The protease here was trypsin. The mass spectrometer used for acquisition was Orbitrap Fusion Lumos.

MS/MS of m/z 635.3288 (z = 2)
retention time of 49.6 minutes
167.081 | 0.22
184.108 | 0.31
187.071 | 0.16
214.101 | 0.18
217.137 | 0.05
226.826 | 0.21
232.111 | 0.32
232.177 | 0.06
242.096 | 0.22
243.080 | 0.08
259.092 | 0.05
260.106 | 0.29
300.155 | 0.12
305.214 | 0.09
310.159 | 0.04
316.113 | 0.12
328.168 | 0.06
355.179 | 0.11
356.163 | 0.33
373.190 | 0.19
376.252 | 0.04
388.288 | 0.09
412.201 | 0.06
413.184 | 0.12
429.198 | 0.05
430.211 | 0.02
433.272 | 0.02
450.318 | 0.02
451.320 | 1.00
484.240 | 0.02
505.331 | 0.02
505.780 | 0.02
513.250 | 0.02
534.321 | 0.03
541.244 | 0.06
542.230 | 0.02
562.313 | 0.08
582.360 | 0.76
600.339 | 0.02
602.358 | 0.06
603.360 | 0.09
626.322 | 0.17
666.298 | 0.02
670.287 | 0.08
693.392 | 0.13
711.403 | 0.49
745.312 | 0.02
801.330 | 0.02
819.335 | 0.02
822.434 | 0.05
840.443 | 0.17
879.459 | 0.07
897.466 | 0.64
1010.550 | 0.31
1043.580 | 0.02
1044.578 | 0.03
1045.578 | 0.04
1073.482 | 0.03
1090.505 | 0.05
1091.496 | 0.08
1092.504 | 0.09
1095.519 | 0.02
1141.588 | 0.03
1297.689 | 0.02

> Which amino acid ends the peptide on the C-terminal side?
Lysine, K.

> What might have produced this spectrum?
QMLGEEMK[TMTpro] (secure)

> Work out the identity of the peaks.
187.071 is internal-GE; 232.111 is a2; 242.096 is b2-H2O; 243.080 is b2-NH3; 259.092 is internal-EE; 260.106 is b2; 300.155 is internal-LGE; 305.214 is cleaved tag; 316.113 is internal-GEE; 355.179 is b3-H2O; 356.163 is b3-NH3; 373.190 is b3; 412.201 is b4-H2O; 413.184 is b4-NH3; 429.198 is internal-LGEE; 430.211 is b4; 451.320 is y1; 505.780 is y6(2+); 541.244 is b5-H2O; 542.230 is b5-NH3; 582.360 is y2; 626.322 is precursor-H2O(2+); 670.287 is b6-H2O; 693.392 is y3-H2O; 711.403 is y3; 801.330 is b7-H2O; 819.335 is b7; 822.434 is y4-H2O; 840.443 is y4; 879.459 is y5-H2O; 897.466 is y5; 1010.550 is y6; 1141.588 is y7